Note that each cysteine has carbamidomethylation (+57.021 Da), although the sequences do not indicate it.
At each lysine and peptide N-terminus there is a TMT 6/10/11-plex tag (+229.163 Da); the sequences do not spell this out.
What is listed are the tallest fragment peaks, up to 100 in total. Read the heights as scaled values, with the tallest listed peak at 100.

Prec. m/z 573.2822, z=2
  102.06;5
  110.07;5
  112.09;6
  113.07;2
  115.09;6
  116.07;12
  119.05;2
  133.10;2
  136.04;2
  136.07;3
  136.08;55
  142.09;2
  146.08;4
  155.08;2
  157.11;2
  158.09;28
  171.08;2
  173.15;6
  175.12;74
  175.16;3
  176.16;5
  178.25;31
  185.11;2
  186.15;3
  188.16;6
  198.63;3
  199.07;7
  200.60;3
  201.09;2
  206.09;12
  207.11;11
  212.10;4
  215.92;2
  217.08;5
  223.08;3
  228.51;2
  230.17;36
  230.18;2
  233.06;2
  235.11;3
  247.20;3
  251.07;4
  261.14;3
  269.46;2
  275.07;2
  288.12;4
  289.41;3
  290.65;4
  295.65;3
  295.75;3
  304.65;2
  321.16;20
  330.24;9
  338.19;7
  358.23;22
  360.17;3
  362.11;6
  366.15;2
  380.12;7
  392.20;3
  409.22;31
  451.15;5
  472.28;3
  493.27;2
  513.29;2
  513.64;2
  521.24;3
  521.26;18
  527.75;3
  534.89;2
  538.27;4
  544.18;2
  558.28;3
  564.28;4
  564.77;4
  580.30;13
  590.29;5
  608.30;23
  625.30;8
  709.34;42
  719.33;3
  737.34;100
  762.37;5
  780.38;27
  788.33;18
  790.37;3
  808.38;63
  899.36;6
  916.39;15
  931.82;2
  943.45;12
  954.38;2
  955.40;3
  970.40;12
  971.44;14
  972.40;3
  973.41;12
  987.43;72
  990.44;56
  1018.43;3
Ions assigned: 175.12 = y1, 338.19 = y2, 409.22 = y3, 538.27 = y4, 625.30 = y5, 788.33 = y6, 358.23 = b1, 521.26 = b2, 608.30 = b3, 737.34 = b4, 808.38 = b5, 971.44 = b6, 157.11 = y1-18, 158.09 = y1-17, 321.16 = y2-17, 392.20 = y3-17, 521.24 = y4-17, 590.29 = b3-18, 719.33 = b4-18, 790.37 = b5-18, 330.24 = a1, 493.27 = a2, 580.30 = a3, 709.34 = a4, 780.38 = a5, 943.45 = a6, 564.28 = parent-18^2, 564.77 = parent-17^2, 199.07 = internal SE-18, 201.09 = internal EA, 207.11 = internal AY-28, 217.08 = internal SE, 223.08 = internal M[+31.9898]S-28, 233.06 = internal M[+31.9898]S-18, 235.11 = internal AY, 251.07 = internal M[+31.9898]S, 288.12 = internal SEA, 362.11 = internal M[+31.9898]SE-18, 380.12 = internal M[+31.9898]SE, 451.15 = internal M[+31.9898]SEA, 102.06 = imm. E, 112.09 = imm. R-17, 136.08 = imm. Y, 230.17 = cleaved tag
Top candidate: QM[+31.9898]SEAYR - 90%
PTMs: dioxidation on M2
Formula: C44[13C]4H77N12[15N]O17S
Theoretical neutral mass: 1144.5386 Da
Matched intensity: 66%
Source protein: Isoleucine--tRNA ligase (ileS, B8FT35)
Organism: Desulfitobacterium hafniense
Measured neutral mass: 1144.550 Da
Order not fixed by the main ion series: none

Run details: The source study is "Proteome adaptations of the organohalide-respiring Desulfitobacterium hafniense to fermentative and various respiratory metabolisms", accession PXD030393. The specimen is from Desulfitobacterium hafniense DCB-2. Conditions of this sample: strain: DCB-2; material: cells; extract: OFF-Gel peptide fraction; fraction: 07. The peptides come from proteins digested with trypsin. Fragmentation was carried out by HCD, with Orbitrap Fusion Lumos as the instrument.